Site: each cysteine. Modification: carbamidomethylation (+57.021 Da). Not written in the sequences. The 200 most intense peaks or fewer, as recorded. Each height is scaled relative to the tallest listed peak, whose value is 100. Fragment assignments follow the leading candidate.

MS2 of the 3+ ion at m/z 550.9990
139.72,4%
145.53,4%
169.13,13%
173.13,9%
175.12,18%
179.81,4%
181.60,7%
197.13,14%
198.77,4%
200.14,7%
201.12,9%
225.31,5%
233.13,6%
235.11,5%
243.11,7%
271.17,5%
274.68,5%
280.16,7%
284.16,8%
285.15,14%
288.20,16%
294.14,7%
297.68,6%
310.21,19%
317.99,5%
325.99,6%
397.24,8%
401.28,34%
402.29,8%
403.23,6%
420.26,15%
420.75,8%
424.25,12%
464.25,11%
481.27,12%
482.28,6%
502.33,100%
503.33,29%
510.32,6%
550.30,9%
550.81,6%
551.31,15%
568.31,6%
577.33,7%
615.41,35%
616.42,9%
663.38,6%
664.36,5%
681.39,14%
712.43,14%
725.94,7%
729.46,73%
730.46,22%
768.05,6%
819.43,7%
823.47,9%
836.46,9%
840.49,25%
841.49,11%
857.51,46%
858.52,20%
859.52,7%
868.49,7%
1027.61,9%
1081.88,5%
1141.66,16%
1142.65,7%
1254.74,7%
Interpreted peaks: 175.12 y1 | 288.20 y2 | 401.28 y3 | 502.33 y4 | 615.41 y5 | 729.46 y6 | 857.51 y7 | 1027.61 y9 | 1141.66 y10 | 1254.74 y11 | 725.94 y13^2 | 201.12 b2 | 397.24 b4 | 510.32 b5 | 681.39 b7 | 271.17 y2-NH3 | 712.43 y6-NH3 | 840.49 y7-NH3 | 420.26 y7-H2O^2 | 420.75 y7-NH3^2 | 280.16 b3-H2O | 663.38 b7-H2O | 664.36 b7-NH3 | 173.13 a2 | 169.13 internal PV-CO | 197.13 internal PV | 243.11 internal QN | 284.16 internal SPV | 285.15 internal LNG | 310.21 internal PVL | 424.25 internal PVLN | 481.27 internal PVLNG | 402.29 y3+i | 482.28 internal PVLNG+i | 503.33 y4+i | 616.42 y5+i | 730.46 y6+i | 841.49 y7-NH3+i | 858.52 y7+i | 859.52 y7+2i
Best match: LSPVLNGLQNLTLLR (0.99)
Modifications: none | Precursor mass error: -4.6 ppm | Share of listed intensity explained: 79% | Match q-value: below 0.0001 | Observed mass: 1649.975 Da | Order taken from the database: L1-S2, P3-V4

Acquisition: Enzyme used for proteolysis: trypsin. Measured on Orbitrap Fusion Lumos (HCD).